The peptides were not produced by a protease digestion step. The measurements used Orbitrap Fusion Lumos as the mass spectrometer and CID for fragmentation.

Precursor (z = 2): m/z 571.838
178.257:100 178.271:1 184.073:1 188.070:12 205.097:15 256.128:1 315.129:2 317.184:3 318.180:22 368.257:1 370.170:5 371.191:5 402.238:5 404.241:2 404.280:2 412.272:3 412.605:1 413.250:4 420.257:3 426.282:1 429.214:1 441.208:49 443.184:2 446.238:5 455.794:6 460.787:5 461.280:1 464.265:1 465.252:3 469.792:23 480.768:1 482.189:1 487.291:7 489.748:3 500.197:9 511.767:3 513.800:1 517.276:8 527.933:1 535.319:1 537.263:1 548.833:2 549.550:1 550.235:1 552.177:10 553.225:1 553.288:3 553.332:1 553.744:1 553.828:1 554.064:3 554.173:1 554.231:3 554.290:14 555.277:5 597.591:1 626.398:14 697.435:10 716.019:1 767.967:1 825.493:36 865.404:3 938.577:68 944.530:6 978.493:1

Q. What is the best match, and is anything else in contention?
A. VVARTVAQLW
Conf.: 99%
Competing matches: none

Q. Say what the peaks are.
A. 205.097 = y1, 318.180 = y2, 404.241 = b8-H2O 2+, 413.250 = b8 2+, 426.282 = b4, 429.214 = y3-NH3, 446.238 = y3, 460.787 = b9-H2O 2+, 461.280 = b9-NH3 2+, 469.792 = b9 2+, 517.276 = y4, 626.398 = b6, 697.435 = b7, 825.493 = b8, 938.577 = b9, 944.530 = y8